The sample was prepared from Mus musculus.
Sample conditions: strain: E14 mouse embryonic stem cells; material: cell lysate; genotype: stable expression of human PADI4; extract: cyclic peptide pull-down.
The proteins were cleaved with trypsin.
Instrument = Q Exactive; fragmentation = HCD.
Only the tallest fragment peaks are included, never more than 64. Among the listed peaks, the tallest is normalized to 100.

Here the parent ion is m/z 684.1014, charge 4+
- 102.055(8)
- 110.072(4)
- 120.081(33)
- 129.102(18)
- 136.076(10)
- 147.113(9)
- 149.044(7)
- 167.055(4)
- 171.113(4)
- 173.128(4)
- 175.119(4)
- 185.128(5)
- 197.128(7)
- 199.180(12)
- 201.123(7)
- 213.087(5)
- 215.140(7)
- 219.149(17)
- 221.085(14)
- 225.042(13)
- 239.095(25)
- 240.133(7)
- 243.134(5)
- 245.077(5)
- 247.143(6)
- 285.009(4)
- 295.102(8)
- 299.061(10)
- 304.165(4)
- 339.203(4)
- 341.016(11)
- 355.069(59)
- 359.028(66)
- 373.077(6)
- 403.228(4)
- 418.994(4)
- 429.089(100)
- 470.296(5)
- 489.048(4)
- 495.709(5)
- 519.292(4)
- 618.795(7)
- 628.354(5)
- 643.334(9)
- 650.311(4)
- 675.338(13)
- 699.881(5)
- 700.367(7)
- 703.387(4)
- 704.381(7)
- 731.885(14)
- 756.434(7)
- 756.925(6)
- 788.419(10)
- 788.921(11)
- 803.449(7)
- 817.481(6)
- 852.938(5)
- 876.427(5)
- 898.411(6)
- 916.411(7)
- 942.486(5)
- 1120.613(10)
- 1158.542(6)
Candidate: EKVISDEDLELLLDRSDLIDQM(ox)K [very likely, 90%]
Elemental formula: C116H197N29O44S
Monoisotopic mass: 2732.3790 Da
Error: -0.9 ppm
Matched intensity: 21%
Bond coverage: 9 of 22
Source protein: Lymphocyte-specific helicase (Hells, Q60848)
Taxon: Mus musculus
Neutral mass: 2732.376 Da
Residues whose order the peaks leave open: E1-I4, S5-D8, D14-L18, I19-M22
Ion assignments:
y(1) 147.113
y(5) 650.311
y(10)²⁺ 618.795
y(11)²⁺ 675.338
y(12)²⁺ 731.885
y(13)²⁺ 788.419
y(14)²⁺ 852.938
b(4) 470.296
b(8) 916.411
b(10) 1158.542
y(1)-H2O 129.102
y(11)-CH4SO²⁺ 643.334
y(12)-CH4SO²⁺ 699.881
b(2)-H2O 240.133
b(3)-H2O 339.203
b(8)-H2O 898.411
a(1) 102.055
y(13)²⁺ M+1 788.921